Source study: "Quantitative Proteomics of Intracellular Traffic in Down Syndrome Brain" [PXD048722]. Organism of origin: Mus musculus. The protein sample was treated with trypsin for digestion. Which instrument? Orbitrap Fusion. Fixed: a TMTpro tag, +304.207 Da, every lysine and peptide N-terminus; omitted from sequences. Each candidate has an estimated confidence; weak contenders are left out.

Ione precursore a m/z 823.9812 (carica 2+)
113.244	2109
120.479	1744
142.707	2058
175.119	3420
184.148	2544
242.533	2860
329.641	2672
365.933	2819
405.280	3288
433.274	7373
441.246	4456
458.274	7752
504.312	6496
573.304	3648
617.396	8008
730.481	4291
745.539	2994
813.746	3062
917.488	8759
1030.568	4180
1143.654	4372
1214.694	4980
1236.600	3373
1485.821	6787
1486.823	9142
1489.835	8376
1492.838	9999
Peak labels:
175.12,y1 +R
458.27,y4 +PVS
917.49,y8
1030.57,y9 +L
1143.65,y10 +L
1214.69,y11 +A
433.27,b1 +Q
504.31,b2 +A
617.40,b3 +L
730.48,b4 +L
441.25,y4-NH3
405.28,a1
Candidate: QALLPAQYPVSR [confident]
PTMs: only the fixed ones
Elemental formula: C69[13C]7H124N18[15N]2O20
Bond coverage: 6 of 11
Protein: G protein-regulated inducer of neurite outgrowth 3 (Gprin3, Q8BWS5)
Species: Mus musculus
Stretches of unproven order: P5-Y8, P9-S11